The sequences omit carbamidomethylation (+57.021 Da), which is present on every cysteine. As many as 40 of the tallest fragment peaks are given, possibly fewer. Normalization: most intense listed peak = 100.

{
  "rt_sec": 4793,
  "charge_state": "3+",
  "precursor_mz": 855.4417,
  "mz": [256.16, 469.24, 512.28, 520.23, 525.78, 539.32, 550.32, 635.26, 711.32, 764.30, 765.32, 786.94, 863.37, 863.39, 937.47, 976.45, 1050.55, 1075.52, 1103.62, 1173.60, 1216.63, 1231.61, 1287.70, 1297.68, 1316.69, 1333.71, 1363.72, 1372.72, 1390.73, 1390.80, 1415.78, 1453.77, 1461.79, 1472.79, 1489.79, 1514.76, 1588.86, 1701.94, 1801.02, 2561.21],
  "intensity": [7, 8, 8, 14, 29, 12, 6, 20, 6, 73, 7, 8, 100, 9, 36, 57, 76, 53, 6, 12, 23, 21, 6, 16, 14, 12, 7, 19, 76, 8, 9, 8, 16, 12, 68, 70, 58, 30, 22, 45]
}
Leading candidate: VHVTLTGDNLPSVGVVLVEDSEER
Conf.: good, 90%
Alternatives: none in contention
Mods: none
Molecular formula: C110H182N30O40
Mass error: -3.8 ppm
Bond coverage: 11 of 23
Order taken from the database: V1-L5, T6-N9, P11-V13, S21-R24
Fragment matches: {"y4": 520.23, "y5": 635.26, "y6": 764.30, "y7": 863.37, "y8": 976.45, "y9": 1075.52, "y11": 1231.61, "y14": 1514.76, "b5": 550.32, "b9": 937.47, "b9 2+": 469.24, "b10": 1050.55, "b10 2+": 525.78, "b13": 1333.71, "b14": 1390.73, "b15": 1489.79, "b16": 1588.86, "b17": 1701.94, "b18": 1801.02, "b12-H2O": 1216.63, "b13-NH3": 1316.69, "b14-H2O": 1372.72, "a15": 1461.79, "int. VGV": 256.16, "int. PSVGVV": 539.32}

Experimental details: Digestion: trypsin. Measurements were performed with timsTOF Pro as the instrument.